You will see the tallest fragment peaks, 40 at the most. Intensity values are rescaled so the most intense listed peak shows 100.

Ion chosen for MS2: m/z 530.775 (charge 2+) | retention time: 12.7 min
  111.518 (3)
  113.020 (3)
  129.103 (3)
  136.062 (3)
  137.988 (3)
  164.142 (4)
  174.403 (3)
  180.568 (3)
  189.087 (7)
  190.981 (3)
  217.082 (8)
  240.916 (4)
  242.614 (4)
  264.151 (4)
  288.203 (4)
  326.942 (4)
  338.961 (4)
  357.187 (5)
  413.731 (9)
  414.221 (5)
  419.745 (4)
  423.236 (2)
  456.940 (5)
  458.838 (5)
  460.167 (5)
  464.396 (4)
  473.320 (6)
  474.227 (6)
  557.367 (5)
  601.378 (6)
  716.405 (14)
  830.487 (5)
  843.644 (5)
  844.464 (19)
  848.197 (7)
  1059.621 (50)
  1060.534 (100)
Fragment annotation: {"288.203": "y2 +RI", "473.320": "y4 +GK", "601.378": "y5 +Q", "716.405": "y6 +D", "844.464": "y7 +Q", "217.082": "b2 +SE", "460.167": "b4 +QD", "413.731": "y7-H2O^2", "414.221": "y7-NH3^2", "189.087": "a2", "1060.534": "prec"}
Best hit: SEQDQGKRI (prob. 99%)
PTMs: none
Calculated monoisotopic mass: 1059.5309 Da
Bond coverage: 5 of 8
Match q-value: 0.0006
Observed mass: 1059.535 Da
Stretches of unproven order: S1-E2, G6-K7, R8-I9

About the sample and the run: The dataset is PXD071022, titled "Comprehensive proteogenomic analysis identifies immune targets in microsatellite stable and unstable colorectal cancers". Sample from Homo sapiens. Undigested sample; no protease applied. Source instrument: Orbitrap Ascend.